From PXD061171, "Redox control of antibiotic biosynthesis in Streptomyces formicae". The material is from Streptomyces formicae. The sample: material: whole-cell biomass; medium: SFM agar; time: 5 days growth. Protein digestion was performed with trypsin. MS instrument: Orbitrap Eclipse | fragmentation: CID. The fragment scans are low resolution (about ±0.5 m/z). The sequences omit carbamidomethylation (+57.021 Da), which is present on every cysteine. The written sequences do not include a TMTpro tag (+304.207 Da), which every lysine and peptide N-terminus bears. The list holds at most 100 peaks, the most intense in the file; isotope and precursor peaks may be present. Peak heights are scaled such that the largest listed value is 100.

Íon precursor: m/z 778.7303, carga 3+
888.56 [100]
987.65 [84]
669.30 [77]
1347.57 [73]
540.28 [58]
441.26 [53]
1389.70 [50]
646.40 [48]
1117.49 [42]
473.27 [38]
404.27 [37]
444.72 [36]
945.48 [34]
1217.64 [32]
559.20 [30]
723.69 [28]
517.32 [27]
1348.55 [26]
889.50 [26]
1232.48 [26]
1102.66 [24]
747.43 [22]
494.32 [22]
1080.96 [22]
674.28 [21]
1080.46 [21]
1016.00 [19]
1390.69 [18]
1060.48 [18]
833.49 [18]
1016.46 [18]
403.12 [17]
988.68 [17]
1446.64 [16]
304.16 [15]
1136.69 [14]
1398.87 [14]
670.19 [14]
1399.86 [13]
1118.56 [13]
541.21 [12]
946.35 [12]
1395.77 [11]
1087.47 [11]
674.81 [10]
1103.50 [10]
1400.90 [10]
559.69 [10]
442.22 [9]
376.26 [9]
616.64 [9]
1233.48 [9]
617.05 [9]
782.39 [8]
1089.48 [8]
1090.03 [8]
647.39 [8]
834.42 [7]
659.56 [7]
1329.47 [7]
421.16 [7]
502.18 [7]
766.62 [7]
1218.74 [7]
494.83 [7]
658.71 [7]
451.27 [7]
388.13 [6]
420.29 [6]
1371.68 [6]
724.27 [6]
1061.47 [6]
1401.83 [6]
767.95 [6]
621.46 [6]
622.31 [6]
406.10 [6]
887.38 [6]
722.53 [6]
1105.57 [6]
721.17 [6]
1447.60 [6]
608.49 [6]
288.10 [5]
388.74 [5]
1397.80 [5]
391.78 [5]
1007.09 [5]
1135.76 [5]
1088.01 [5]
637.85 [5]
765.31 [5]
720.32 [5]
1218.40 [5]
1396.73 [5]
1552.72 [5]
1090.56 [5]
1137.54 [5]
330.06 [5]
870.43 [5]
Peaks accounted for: 304.16 (y2), 376.26 (a1), 391.78 (y6++), 404.27 (b1), 441.26 (y3), 442.22 (y3 isotope), 444.72 (b5++), 473.27 (y7++), 494.32 (b6++), 517.32 (b2), 540.28 (y4), 541.21 (y4 isotope), 559.20 (y9++), 616.64 (y10++), 637.85 (b9++), 646.40 (b3), 647.39 (b3 isotope), 669.30 (y5), 670.19 (y5 isotope), 674.28 (y11++), 723.69 (y12++), 747.43 (a4), 767.95 (b11-H2O++), 782.39 (y6), 833.49 (b12++), 870.43 (b5-H2O), 888.56 (b5), 889.50 (b5 isotope), 945.48 (y7), 946.35 (y7 isotope), 987.65 (b6), 988.68 (b6 isotope), 1007.09 (b15-H2O++), 1016.00 (b15++), 1060.48 (y8), 1061.47 (y8 isotope), 1080.96 (b16++), 1102.66 (b7), 1103.50 (b7 isotope), 1117.49 (y9), 1118.56 (y9 isotope), 1217.64 (b8), 1232.48 (y10), 1233.48 (y10 isotope), 1347.57 (y11), 1348.55 (y11 isotope), 1371.68 (b10-H2O), 1389.70 (b10), 1390.69 (b10 isotope), 1446.64 (y12), 1447.60 (y12 isotope), 1552.72 (b11)
Sequence: VIEELVDDGDYLEVHER, firm
Molecular formula: C96[13C]7H161N23[15N]2O36 | Precursor error: -0.9 ppm | From protein: Acetyl-coenzyme A carboxyl transferase alpha chain (KY5_5712, A0A291QG11) | Organism: Streptomyces formicae | Measured neutral mass: 2333.169 Da